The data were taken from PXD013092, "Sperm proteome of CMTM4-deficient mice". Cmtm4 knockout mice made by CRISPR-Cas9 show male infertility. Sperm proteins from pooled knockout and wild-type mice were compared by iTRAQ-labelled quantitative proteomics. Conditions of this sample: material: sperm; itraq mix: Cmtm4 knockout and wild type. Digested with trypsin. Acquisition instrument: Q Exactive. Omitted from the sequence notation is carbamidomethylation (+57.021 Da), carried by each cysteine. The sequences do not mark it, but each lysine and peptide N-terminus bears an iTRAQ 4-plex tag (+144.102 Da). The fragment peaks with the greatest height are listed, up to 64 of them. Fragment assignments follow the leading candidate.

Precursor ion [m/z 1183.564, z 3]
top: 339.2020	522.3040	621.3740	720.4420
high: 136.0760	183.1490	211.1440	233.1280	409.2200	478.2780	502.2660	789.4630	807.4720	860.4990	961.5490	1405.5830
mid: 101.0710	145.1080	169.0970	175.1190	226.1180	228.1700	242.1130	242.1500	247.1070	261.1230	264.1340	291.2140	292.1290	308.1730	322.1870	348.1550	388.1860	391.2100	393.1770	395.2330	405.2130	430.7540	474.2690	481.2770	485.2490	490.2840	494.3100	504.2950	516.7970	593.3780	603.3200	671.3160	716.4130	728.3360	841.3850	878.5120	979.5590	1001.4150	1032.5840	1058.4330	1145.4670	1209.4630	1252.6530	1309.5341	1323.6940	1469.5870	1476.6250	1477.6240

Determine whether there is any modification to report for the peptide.
Modified: yes (oxidation on M26).

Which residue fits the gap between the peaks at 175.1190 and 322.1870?
Delta = 147.0680; match: phenylalanine (F) (residue mass 147.0684).

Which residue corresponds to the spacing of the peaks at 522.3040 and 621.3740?
For a gap of 99.0700, the match is valine (V), with residue mass 99.0684.

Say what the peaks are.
{"imm. Q": 101.0710, "imm. Y": 136.0760, "whole tag": 145.1080, "int. AP": 169.0970, "y1": 175.1190, "int. PL-CO": 183.1490, "int. PL": 211.1440, "int. PY-CO": 233.1280, "int. LQ": 242.1500, "int. PY": 261.1230, "int. QY-CO": 264.1340, "int. QY": 292.1290, "b1": 308.1730, "y2": 322.1870, "int. PLQ": 339.2020, "int. PYS": 348.1550, "b2-H2O": 391.2100, "int. LQY": 405.2130, "b2": 409.2200, "y3": 485.2490, "a3": 494.3100, "int. PLQY": 502.2660, "b3-H2O": 504.2950, "b3": 522.3040, "a4": 593.3780, "b4": 621.3740, "y5": 671.3160, "b5": 720.4420, "b6-H2O": 789.4630, "b6": 807.4720, "y7-CH4SO": 841.3850, "b7-H2O": 860.4990, "b7": 878.5120, "b8-H2O": 961.5490, "b8": 979.5590, "y8-CH4SO": 1001.4150, "b9-H2O": 1032.5840, "y9-CH4SO": 1058.4330, "y10-CH4SO": 1145.4670, "y10": 1209.4630, "b11": 1252.6530, "b12": 1323.6940, "y12-CH4SO": 1405.5830, "y12": 1469.5870, "y13-CH4SO": 1476.6250, "y13-CH4SO isotope": 1477.6240}

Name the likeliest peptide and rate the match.
YTIVVSATASDAAPLQYLAPYSGCSM(+15.99)GEYFR (0.99)

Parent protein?
ATP synthase F(1) complex subunit alpha, mitochondrial (Atp5f1a, Q03265), residues 271 to 301.